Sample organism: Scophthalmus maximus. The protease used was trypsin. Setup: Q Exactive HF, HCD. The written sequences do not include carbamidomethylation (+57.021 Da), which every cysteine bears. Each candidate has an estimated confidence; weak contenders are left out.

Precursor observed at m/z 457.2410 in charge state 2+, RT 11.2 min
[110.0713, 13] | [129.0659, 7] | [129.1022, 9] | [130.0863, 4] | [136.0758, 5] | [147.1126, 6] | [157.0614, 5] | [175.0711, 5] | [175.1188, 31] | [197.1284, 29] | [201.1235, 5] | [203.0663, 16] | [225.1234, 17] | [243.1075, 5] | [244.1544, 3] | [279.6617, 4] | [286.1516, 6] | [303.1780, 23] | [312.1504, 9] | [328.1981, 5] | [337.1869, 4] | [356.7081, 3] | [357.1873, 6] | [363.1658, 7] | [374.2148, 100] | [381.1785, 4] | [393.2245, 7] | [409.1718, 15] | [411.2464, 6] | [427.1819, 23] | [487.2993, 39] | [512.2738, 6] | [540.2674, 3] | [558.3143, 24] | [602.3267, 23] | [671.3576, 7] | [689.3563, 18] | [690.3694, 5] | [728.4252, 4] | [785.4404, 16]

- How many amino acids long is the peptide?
  The peptide is 8 residues long.

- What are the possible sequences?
  [-17.0265]-QLSVEAQR [almost certain]

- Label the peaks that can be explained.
  175.1188: y1, 197.1284: a2, 201.1235: int. LS, 225.1234: b2, 286.1516: y2-17, 303.1780: y2, 357.1873: y3-17, 374.2148: y3, 512.2738: a5, 540.2674: b5, 602.3267: y5, 689.3563: y6

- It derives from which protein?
  Dynein regulatory complex protein 10 (SMAX5B_010999, A0A2U9BSG6), residues 32 to 39; it is shared, with other genes numbering 1.